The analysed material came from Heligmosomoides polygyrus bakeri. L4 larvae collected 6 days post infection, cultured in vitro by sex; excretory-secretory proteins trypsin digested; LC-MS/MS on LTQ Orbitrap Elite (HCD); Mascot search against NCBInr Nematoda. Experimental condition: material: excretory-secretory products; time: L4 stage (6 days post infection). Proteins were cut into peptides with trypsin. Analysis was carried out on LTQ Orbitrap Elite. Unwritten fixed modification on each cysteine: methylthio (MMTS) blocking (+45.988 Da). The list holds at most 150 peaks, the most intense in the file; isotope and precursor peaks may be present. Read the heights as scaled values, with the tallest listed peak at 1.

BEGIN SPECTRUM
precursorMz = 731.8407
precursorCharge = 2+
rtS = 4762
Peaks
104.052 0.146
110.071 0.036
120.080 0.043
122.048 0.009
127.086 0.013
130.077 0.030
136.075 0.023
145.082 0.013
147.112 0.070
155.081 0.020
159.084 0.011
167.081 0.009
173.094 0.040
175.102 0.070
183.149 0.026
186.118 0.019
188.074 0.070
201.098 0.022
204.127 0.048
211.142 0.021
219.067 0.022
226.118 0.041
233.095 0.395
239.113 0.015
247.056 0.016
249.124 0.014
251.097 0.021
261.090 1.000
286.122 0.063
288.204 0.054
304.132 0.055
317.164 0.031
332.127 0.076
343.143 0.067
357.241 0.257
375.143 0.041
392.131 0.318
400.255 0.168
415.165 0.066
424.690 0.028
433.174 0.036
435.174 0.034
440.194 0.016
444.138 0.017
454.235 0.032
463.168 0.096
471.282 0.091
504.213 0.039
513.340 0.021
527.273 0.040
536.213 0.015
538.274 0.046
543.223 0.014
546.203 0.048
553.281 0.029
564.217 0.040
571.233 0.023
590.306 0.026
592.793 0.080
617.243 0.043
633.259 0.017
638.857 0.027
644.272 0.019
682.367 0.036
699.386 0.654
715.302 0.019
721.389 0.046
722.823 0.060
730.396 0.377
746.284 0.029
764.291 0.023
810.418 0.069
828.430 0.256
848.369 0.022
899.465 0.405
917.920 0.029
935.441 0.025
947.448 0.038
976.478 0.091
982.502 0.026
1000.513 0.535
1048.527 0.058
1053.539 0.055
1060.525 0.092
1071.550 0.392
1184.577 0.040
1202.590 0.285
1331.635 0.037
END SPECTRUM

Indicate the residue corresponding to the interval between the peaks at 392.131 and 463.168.
Peak-to-peak difference 71.037; matches alanine (A), residue mass 71.037.

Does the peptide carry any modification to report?
The answer is no.

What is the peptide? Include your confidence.
  MEMATAEPMNPIK | high

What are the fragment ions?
[(261.09, "b2"), (699.39, "y6"), (1000.51, "y9"), (899.47, "y8"), (233.10, "a2"), (1071.55, "y10"), (392.13, "b3"), (1202.59, "y11"), (828.43, "y7"), (104.05, "M immonium"), (463.17, "b4"), (592.79, "y11-H2O²⁺"), (332.13, "internal EMA"), (147.11, "y1"), (810.42, "y7-H2O"), (343.14, "internal PMN"), (286.12, "internal MAT-H2O"), (1053.54, "y10-H2O"), (304.13, "internal MAT"), (546.20, "b5-H2O"), (617.24, "b6-H2O"), (527.27, "y10-H2O²⁺"), (564.22, "b5"), (1184.58, "y11-H2O"), (1331.64, "y12"), (433.17, "internal EMAT"), (435.17, "a4"), (553.28, "internal PMNPI"), (746.28, "b7-H2O"), (183.15, "internal PI-CO"), (982.50, "y9-H2O"), (764.29, "b7"), (211.14, "internal PI"), (440.19, "internal PMNP")]

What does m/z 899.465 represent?
m/z 899.465 corresponds to y8, i.e. the last 8 residues (AEPMNPIK), charge 1+.